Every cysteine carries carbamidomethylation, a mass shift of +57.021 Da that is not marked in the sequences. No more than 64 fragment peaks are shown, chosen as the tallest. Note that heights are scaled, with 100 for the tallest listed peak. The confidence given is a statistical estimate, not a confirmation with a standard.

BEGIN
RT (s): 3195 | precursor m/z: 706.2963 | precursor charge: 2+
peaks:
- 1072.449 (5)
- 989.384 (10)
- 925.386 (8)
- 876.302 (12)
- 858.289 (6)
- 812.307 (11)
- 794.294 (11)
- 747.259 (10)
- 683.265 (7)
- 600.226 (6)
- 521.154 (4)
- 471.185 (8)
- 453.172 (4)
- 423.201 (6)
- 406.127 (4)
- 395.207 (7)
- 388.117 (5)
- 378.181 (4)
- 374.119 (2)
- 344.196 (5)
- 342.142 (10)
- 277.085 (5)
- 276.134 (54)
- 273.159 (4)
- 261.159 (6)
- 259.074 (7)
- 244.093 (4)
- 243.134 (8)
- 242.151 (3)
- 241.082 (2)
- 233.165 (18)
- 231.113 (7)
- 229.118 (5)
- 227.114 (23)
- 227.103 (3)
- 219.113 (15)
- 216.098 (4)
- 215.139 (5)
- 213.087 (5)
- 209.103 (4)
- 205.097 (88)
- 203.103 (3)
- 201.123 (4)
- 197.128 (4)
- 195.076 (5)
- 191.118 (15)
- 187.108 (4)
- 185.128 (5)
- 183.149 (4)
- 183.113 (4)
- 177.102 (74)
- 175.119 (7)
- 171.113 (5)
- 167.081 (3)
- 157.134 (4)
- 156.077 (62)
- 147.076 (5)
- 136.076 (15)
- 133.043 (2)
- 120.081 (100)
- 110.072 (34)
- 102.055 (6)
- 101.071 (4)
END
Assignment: GFAFIEM[Oxidation]EEDAH
Estimated probability: 0.99
Modified residues: oxidation on M7
Calculated monoisotopic mass: 1410.5762 Da
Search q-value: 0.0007
Measured neutral mass: 1410.578 Da
Specificity: one end was not made by the enzyme
Ions assigned:
156.077 → y(1)
227.114 → y(2)
342.142 → y(3)
471.185 → y(4)
600.226 → y(5)
747.259 → y(6)
876.302 → y(7)
989.384 → y(8)
205.097 → b(2)
276.134 → b(3)
423.201 → b(4)
209.103 → y(2)-18
453.172 → y(4)-18
683.265 → y(6)-64
812.307 → y(7)-64
858.289 → y(7)-18
925.386 → y(8)-64
177.102 → a(2)
395.207 → a(4)
191.118 → int(FA-28)
215.139 → int(IE-28)
219.113 → int(FA)
233.165 → int(FI-28)
243.134 → int(IE)
259.074 → int(EM[Oxidation]-18)
261.159 → int(FI)
277.085 → int(EM[Oxidation])
374.119 → int(EED)
388.117 → int(EM[Oxidation]E-18)
406.127 → int(EM[Oxidation]E)
521.154 → int(M[Oxidation]EED)
102.055 → imm(E)
110.072 → imm(H)
120.081 → imm(F)

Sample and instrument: The sample was taken from Synechococcus elongatus PCC 7942 = FACHB-805. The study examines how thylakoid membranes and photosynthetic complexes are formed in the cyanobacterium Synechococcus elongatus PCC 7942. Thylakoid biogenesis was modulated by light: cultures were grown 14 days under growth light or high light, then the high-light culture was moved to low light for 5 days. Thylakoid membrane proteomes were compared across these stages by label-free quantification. Sample conditions: strain: PCC 7942; material: isolated thylakoid membranes; genotype: wild type; medium: BG11; treatment: growth light (40 µmol photons m-2 s-1); time: 14 days. Protein cleavage by trypsin. Which instrument? Q Exactive.